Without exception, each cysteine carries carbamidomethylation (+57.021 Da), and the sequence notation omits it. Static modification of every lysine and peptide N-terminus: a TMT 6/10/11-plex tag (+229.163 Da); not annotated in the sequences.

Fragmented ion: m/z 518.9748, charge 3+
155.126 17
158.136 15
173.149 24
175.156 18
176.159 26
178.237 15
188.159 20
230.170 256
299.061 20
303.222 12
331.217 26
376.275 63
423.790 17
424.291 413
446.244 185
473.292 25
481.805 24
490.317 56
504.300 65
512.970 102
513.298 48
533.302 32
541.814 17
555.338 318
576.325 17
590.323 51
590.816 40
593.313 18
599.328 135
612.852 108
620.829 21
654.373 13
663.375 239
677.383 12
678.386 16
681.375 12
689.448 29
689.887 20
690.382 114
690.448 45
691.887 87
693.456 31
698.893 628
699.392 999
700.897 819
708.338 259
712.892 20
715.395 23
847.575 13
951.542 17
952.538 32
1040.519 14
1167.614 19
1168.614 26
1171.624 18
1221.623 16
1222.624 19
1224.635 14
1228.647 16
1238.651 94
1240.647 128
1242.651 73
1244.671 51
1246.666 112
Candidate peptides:
  TDFDKNK: 0.99
Modified residues: only the fixed ones | Formula: C61[13C]12H118N13[15N]3O20 | Share of listed intensity explained: 32% | Source protein: Isocitrate dehydrogenase [NADP] (IDH2, A0ABI7YM89) | Species: Felis catus | Neutral mass: 1553.903 Da | Residues whose order the peaks leave open: none
Fragment annotation: 230.170 = cleaved tag, 303.222 = a1, 331.217 = b1, 376.275 = y1, 424.291 = y3 2+, 446.244 = b2, 473.292 = y2-NH3, 481.805 = y4 2+, 490.317 = y2, 512.970 = p-H2O 3+, 513.298 = p-NH3 3+, 533.302 = b5 2+, 555.338 = y5 2+, 590.323 = b6 2+, 593.313 = b3, 612.852 = y6 2+, 708.338 = b4, 847.575 = y3

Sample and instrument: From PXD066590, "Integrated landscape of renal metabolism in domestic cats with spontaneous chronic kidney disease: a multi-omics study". Sample source (organism): Felis catus. Conditions of this sample: material: kidney cortex. The proteins underwent trypsin digestion. Acquired on Orbitrap Fusion Lumos.